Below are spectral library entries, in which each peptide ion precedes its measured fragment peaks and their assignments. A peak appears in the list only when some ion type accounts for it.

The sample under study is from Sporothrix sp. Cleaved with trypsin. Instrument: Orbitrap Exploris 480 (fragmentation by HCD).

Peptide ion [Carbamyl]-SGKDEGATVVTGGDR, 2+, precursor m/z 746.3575
1176.552: 100 = y12; 932.480: 93 = y10; 1061.524: 59 = y11; 804.420: 55 = y8; 186.124: 44 = GK internal; 175.119: 42 = y1;
604.304: 41 = y6; 505.238: 37 = y5; 703.372: 33 = y7; 737.842: 30 = parent-NH3++; 875.462: 29 = y9; 681.336: 25 = y14++;
652.830: 22 = y13++; 431.189: 18 = b4; 404.190: 18 = y4; 737.354: 12 = parent-H2O++; 244.130: 12 = KD internal; 560.233: 10 = b5;
299.136: 10 = b3-NH3; 1043.514: 10 = y11-H2O
ID confidence: 0.90

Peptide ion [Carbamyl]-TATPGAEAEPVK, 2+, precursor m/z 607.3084
897.467: 100 = y9; 129.102: 85 = y1-H2O; 198.088: 80 = b2-H2O; 449.238: 47 = y9++; 147.113: 36 = y1; 555.241: 33 = PGAEAE internal;
800.414: 28 = y8; 343.235: 27 = y3; 226.119: 26 = PGA internal; 130.086: 20 = y1-NH3; 145.061: 17 = b1; 216.098: 16 = b2;
355.162: 16 = PGAE internal
ID confidence: 0.85